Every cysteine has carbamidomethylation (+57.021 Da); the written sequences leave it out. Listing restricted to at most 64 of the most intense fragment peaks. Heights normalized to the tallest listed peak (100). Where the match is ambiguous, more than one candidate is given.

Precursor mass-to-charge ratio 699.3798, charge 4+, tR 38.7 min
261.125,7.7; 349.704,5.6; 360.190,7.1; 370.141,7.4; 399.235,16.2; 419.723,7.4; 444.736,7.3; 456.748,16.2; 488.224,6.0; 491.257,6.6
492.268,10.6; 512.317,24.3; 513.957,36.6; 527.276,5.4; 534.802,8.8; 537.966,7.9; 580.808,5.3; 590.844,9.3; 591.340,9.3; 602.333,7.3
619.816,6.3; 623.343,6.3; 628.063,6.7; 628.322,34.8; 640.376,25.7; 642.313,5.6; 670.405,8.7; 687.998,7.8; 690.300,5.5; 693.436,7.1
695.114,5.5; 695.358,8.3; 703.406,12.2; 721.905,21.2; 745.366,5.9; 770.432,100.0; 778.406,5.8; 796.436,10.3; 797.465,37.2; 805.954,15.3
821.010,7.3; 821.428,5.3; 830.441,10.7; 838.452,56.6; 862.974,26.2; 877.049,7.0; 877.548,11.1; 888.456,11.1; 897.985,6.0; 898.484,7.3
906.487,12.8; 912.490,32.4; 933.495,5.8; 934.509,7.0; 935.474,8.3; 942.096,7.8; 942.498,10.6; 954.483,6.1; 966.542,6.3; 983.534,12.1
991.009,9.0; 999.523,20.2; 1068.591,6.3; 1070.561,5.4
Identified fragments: int PY = 261.13, b5^2 = 349.70, int PYV = 360.19, b3 = 399.24, y7^2 = 419.72, b7^2 = 456.75, y4 = 491.26, b8^2 = 492.27, b4 = 512.32, y13^3 = 513.96, b9-NH3^2 = 527.28, y10^2 = 590.84, b11-NH3^2 = 619.82, y5 = 628.32, y11^2 = 640.38, prec-NH3^4 = 695.11, y12^2 = 721.91, y13^2 = 770.43, b6 = 797.47, y14^2 = 805.95, y7-NH3 = 821.43, y7 = 838.45, y15^2 = 862.97, y16-NH3^2 = 897.99, y16-NH3^2 isotope = 898.48, y16^2 = 906.49, b7 = 912.49, y17-NH3^2 = 933.50, y8 = 966.54, b8 = 983.53, y18-NH3^2 = 991.01, y18^2 = 999.52, b9 = 1070.56
Peptide: RIELWVDASNAPYVLTKPLHTSQR - 50%; else RIELWVDASNAPYVITKPLHTSQR - 50%
Leucine and isoleucine cannot be told apart here.

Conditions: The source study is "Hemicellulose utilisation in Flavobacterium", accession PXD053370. Sample origin: Flavobacterium sp. F52. Whole-cell proteomics of Flavobacterium strains grown on xyloglucan versus glucose as sole carbon source to identify the machinery for xyloglucan utilisation. Triplicate cultures were compared by label-free quantification, revealing an induced polysaccharide utilisation locus (XyGUL). Sample details: strain: DSM2064 (UW101); material: whole cells; medium: minimal A medium with glucose. The digest was prepared with trypsin. The instrument in this experiment was Orbitrap Fusion.